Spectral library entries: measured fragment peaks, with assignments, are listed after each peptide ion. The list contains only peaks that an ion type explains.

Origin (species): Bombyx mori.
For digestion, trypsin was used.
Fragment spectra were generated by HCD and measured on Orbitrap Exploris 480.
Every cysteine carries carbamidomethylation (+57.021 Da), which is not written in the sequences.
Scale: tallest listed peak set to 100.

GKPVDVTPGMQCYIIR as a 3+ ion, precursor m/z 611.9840
- 169.097: 15 (b2-NH3+)
- 175.119: 100 (y1+)
- 186.124: 33 (b2+)
- 288.203: 42 (y2+)
- 312.156: 49 (int(PVD))
- 401.288: 29 (y3+)
- 411.226: 25 (int(PVDV))
- 417.720: 16 (b9-NH3++)
- 512.274: 18 (int(PVDVT))
- 564.353: 47 (y4+)
- 569.281: 42 (y9++)
- 596.344: 16 (b6+)
- 697.395: 20 (b7+)
- 718.331: 15 (y12-NH3++)
- 724.383: 100 (y5+)
- 835.422: 26 (y6-NH3+)
- 851.467: 27 (b9+)
- 852.445: 74 (y6+)
- 983.488: 21 (y7+)
- 1040.504: 41 (y8+)
- 1137.550: 41 (y9+)
Estimated confidence: 0.99